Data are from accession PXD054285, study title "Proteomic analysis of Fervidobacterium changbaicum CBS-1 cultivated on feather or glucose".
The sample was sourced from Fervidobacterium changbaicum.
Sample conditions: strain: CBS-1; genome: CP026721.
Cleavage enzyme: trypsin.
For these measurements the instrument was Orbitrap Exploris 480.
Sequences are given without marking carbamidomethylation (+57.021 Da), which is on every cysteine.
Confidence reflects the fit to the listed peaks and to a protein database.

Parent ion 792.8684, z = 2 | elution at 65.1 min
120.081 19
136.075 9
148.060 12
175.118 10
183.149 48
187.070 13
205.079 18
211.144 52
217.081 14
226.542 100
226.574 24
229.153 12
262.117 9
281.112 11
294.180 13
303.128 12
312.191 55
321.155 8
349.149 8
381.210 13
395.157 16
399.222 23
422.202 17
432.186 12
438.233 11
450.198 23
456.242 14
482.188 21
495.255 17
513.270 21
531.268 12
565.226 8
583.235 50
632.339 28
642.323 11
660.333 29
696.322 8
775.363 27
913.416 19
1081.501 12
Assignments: 148.060 (y1) | 205.079 (y2) | 217.081 (b2) | 913.416 (b9) | 1081.501 (b11) | 187.070 (y2-H2O) | 120.081 (imm(F))
Potential peptides:
  TDANGVAHFPAIDAGE (0.85)
PTMs: none
Molecular formula: C68H101N19O25
Error: +0.4 ppm